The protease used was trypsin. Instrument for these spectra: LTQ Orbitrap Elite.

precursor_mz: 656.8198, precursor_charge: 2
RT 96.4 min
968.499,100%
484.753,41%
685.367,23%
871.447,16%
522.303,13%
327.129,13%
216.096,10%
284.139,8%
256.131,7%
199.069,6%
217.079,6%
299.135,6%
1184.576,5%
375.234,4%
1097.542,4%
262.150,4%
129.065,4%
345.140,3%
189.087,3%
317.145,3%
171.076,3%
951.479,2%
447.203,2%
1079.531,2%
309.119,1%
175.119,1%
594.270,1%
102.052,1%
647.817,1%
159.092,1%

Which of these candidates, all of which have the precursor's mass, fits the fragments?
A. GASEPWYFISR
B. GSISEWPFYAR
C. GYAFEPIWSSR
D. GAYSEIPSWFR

GASEPWYFISR, choice A.

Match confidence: 0.99
Identified fragments: y7 (968.499); y7^2 (484.753); y5 (685.367); y6 (871.447); y4 (522.303); b4-H2O (327.129); b3 (216.096); internal PW (284.139); y9 (1184.576); y3 (375.234); y8 (1097.542); y2 (262.150); b2 (129.065); b4 (345.140); a4 (317.145); y7-NH3 (951.479); internal PWY (447.203); y8-H2O (1079.531); y1 (175.119); internal PWYF (594.270); precursor-H2O^2 (647.817); immonium W (159.092)